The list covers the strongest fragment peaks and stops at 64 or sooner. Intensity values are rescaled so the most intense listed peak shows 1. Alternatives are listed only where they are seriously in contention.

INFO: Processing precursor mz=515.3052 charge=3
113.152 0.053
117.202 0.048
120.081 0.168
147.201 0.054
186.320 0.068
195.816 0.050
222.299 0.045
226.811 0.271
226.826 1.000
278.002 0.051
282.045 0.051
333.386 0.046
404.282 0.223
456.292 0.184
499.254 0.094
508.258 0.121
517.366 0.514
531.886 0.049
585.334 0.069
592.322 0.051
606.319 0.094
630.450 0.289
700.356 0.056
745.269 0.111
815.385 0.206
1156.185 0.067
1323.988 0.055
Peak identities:
456.292 y4
585.334 y5
700.356 y6
815.385 y7
404.282 b1
517.366 b2
630.450 b3
Ranked matches:
1) (+304.21)-VLIVDDEPLAR - near certain
Modifications: a TMTpro tag on the N-terminus
Formula: C63[13C]7H119N15[15N]2O21
Calculated monoisotopic mass: 1542.8942 Da
Precursor error: -0.3 ppm
Share of listed intensity explained: 38%
Bond coverage: 7 of 10
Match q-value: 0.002

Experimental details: The proteins were cleaved with trypsin. MS used: Orbitrap Fusion Lumos.